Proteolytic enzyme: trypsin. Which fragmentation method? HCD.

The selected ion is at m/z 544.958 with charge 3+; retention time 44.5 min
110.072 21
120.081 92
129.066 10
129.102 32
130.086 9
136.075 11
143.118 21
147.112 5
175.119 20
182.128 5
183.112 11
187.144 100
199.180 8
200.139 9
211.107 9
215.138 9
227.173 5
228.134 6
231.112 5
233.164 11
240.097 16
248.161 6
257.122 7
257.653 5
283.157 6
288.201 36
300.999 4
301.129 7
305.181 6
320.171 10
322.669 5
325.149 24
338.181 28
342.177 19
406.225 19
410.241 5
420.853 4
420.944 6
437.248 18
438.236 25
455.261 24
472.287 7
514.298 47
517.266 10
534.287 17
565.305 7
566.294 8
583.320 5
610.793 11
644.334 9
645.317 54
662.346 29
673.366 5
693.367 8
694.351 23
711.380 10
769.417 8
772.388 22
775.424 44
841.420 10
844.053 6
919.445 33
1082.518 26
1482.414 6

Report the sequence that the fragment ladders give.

From precursor m/z 544.958 and charge 3+, the neutral mass comes to 1631.852 Da.

y-ion ladder, read starting at the C-terminus, from H2O plus a proton (19.018):
y1 147.112: +128.094 = K
y2 248.161: +101.049 = T
y3 305.181: +57.020 = G
y4 406.225: +101.044 = T
y5 534.287: +128.062 = Q
y6 662.346: +128.059 = Q
y7 775.424: +113.078 = L/I
Spacing between the final y ion and MH+: 857.44 = unidentified residues

b-ion ladder, read starting at the N-terminus, from a single proton (1.007):
b2 228.134: +227.127 = perhaps A + R, or L/I + N, or Q + V (order unknown)
b3 342.177: +114.043 = N
b4 455.261: +113.084 = L/I
b5 583.320: +128.059 = Q
b6 711.380: +128.060 = Q

Between the cleavages of b 711.380 and y 775.424, by the precursor mass: 147.06 = F

These singly charged ions give only part of the sequence: <gap 227.127>NLQQFLQQTGTK. Leu and Ile weigh the same, so both are written L.

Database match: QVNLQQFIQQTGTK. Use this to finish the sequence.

The gap of 227.127 is QV, calculated 227.127.
Peptide mass: 1631.863 Da (calculated).

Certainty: 0.99
Assignments: imm F at 120.081 | y(6)-NH3+ at 645.317 | y(7)+ at 775.424 | y(1)-H2O+ at 129.102 | y(6)+ at 662.346 | b(4)-NH3+ at 438.236 | b(3)-NH3+ at 325.149 | b(4)+ at 455.261 | b(6)-NH3+ at 694.351 | y(4)+ at 406.225 | b(3)+ at 342.177 | b(4)-H2O+ at 437.248 | y(5)+ at 534.287 | y(5)-NH3+ at 517.266 | b(7)-NH3+ at 841.420 | b(6)+ at 711.380 | b(2)-NH3+ at 211.107 | y(6)-H2O+ at 644.334 | a(2)+ at 200.139 | y(1)-NH3+ at 130.086 | b(5)-NH3+ at 566.294 | b(6)-H2O+ at 693.367 | b(5)-H2O+ at 565.305 | int QQ at 257.122 | b(2)+ at 228.134 | y(3)+ at 305.181 | y(2)+ at 248.161 | y(1)+ at 147.112 | b(5)+ at 583.320 | y(6)-H2O++ at 322.669